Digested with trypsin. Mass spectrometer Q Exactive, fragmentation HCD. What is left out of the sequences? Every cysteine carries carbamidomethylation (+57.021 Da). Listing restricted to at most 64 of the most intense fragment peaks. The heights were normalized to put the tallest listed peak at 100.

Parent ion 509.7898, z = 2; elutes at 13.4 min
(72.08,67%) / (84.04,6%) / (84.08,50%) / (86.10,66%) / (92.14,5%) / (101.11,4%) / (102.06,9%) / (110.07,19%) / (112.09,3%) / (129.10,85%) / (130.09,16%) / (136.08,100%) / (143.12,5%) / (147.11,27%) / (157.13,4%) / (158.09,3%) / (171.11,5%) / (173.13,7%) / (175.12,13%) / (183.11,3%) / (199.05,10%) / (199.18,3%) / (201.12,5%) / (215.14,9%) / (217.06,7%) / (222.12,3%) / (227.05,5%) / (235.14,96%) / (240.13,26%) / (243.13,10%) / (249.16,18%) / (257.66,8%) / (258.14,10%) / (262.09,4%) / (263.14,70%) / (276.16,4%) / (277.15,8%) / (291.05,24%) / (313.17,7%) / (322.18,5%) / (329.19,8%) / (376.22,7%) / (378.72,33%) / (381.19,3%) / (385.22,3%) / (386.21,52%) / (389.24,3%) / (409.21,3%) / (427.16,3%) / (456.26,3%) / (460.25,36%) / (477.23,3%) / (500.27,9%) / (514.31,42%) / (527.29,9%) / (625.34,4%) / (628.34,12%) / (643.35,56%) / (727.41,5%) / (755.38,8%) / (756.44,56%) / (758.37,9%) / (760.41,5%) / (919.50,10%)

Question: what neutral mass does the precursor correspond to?
Multiplying (m/z − 1.00728) by 2 gives a neutral mass of 1017.565 Da.

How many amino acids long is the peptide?
9 residues long.

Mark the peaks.
72.08: V immonium | 84.04: E-H2O immonium | 84.08: K-NH3 immonium | 86.10: L/I immonium | 101.11: K immonium | 102.06: E immonium | 112.09: R-NH3 immonium | 136.08: Y immonium | 158.09: y1-NH3 | 175.12: y1 | 215.14: IE-CO internal | 235.14: a2 | 240.13: EK-H2O internal | 243.13: IE internal | 249.16: YI-CO internal | 257.66: y5 2+ | 258.14: EK internal | 263.14: b2 | 277.15: YI internal | 313.17: y6-H2O 2+ | 322.18: y6 2+ | 329.19: y3 | 376.22: b3 | 378.72: y7 2+ | 385.22: b7-H2O 2+ | 386.21: y4 | 460.25: y8 2+ | 514.31: y5 | 625.34: y6-H2O | 643.35: y6 | 756.44: y7 | 919.50: y8

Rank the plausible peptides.
#1 VYIEKGPGR, 0.99

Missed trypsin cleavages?
Yes, 1; the enzyme did not cut after K5.

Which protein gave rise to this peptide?
3-oxoacyl-[acyl-carrier-protein] synthase 2 (Cthe_0932, A3DDY7, Acetivibrio thermocellus), residues 120 to 128.

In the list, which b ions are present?
b2 and b3.